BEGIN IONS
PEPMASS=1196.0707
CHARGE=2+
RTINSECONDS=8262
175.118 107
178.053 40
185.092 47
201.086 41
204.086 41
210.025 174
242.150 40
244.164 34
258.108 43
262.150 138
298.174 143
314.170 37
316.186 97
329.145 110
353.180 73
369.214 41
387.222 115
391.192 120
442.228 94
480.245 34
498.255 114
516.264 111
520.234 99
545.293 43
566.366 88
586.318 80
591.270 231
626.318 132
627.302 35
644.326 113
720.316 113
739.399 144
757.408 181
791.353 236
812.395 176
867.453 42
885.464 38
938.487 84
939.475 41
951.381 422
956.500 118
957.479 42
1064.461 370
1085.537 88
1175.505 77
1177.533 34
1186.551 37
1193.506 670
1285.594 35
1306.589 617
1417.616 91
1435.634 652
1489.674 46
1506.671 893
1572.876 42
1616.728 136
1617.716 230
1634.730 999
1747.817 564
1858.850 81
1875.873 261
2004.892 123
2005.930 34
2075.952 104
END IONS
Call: TTLAEQLQAEIELC(cam)AEAEESR (99%)
Mods: carbamidomethylation on C14
Precursor error: -0.1 ppm
Matched intensity: 90%
Backbone bonds with an ion: 18 of 20
Observed mass: 2390.127 Da
Peaks accounted for: 175.118 [y1]; 185.092 [b2-H2O]; 201.086 [internal AE]; 242.150 [internal QL]; 258.108 [internal EQ]; 262.150 [y2]; 298.174 [b3-H2O]; 314.170 [internal LAE]; 316.186 [b3]; 329.145 [internal AEQ]; 369.214 [b4-H2O]; 387.222 [b4]; 391.192 [y3]; 442.228 [internal LAEQ]; 498.255 [b5-H2O]; 516.264 [b5]; 520.234 [y4]; 591.270 [y5]; 626.318 [b6-H2O]; 627.302 [b6-NH3]; 644.326 [b6]; 720.316 [y6]; 739.399 [b7-H2O]; 757.408 [b7]; 791.353 [y7]; 867.453 [b8-H2O]; 885.464 [b8]; 938.487 [b9-H2O]; 939.475 [b9-NH3]; 951.381 [y8]; 956.500 [b9]; 1064.461 [y9]; 1085.537 [b10]; 1175.505 [y10-H2O]; 1193.506 [y10]; 1306.589 [y11]; 1417.616 [y12-H2O]; 1435.634 [y12]; 1506.671 [y13]; 1616.728 [y14-H2O]; 1617.716 [y14-NH3]; 1634.730 [y14]; 1747.817 [y15]; 1858.850 [y16-NH3]; 1875.873 [y16]; 2004.892 [y17]; 2075.952 [y18]

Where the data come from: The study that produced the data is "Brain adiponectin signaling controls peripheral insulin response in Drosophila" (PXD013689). The material is from Drosophila melanogaster. Co-immunoprecipitation mass spectrometry was used to find endogenous interactors of the Drosophila adiponectin receptor (AdipoR). Myc-tagged AdipoR was pulled down with anti-Myc beads from larvae that express it ubiquitously. Wild-type larvae and larvae expressing an unrelated Myc-tagged seven-pass membrane protein (Smo-myc) served as negative controls, and co-expression with human adiponectin served as a positive control, each in triplicate. Sample details: material: whole larvae lysate; extract: anti-Myc immunoprecipitation. Protein cleavage by trypsin. Spectra were acquired on Q Exactive.